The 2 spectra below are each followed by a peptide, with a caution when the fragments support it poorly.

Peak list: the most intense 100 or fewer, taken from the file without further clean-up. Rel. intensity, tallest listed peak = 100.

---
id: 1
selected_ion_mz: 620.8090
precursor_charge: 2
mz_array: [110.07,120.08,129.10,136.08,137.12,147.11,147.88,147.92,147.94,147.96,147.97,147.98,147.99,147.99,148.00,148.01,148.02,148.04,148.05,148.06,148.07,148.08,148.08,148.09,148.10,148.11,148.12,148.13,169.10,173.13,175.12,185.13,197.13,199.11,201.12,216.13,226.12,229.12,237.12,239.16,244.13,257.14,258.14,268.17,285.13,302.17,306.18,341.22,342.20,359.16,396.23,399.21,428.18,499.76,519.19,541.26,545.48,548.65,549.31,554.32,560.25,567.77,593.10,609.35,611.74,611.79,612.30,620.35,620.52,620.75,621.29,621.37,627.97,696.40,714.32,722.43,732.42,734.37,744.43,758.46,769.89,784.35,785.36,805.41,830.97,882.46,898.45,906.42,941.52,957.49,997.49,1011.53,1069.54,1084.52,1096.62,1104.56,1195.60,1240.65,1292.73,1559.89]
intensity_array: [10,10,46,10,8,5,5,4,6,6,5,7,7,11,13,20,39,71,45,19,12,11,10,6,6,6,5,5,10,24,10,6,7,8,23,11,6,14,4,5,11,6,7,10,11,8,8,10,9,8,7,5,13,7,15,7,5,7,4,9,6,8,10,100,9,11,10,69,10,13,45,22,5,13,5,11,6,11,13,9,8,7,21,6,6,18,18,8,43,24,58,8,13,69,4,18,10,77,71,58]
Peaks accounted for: H immonium 110.07; a1 129.10; y1 175.12; a2 216.13; b2-H2O 226.12; b2 244.13; b3 359.16; y3 399.21; b4 519.19; y5 609.35; y6 722.43; y7 882.46; y8 997.49; y9 1084.52
Peptide: [Carbamidomethyl]-VSDC[Carbamidomethyl]IPLSHR
How sure: moderate

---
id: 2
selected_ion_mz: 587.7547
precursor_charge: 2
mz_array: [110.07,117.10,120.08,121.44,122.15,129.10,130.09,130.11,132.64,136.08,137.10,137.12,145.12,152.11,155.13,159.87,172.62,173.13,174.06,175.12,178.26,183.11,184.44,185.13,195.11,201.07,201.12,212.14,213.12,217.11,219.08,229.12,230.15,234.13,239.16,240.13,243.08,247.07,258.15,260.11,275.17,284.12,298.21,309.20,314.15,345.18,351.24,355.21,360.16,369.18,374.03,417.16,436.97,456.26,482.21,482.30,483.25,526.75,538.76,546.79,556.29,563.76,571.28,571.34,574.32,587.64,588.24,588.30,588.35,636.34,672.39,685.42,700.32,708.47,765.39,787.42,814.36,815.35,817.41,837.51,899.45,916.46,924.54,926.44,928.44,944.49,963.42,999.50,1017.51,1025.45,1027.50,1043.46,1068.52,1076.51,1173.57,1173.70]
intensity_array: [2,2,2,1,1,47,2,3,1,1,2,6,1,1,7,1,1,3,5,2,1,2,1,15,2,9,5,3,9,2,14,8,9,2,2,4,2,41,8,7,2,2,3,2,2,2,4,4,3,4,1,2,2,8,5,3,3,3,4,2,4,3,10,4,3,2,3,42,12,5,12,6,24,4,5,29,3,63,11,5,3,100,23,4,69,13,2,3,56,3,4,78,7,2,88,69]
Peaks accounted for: y1-H2O 137.12; y1 155.13; a2 219.08; b2 247.07; y3 355.21; b3 360.16; internal EDTA 417.16; y4 456.26; y5 571.28; y6 700.32; y7 815.35; y8 928.44; y9-H2O 1025.45; y9 1043.46
Peptide: MDLDEDTAEK[Label:13C(6)15N(2)]
How sure: very high
Precursor mass error: -0.2 ppm; Organism: Homo sapiens

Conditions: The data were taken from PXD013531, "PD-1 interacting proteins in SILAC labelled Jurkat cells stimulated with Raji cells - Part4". The material is from Homo sapiens. Digestion of the proteins employed trypsin. MS/MS acquired on Orbitrap Fusion Lumos. Peaks come from MaxQuant's processed lists, in which most multiply charged fragments are given as 1+.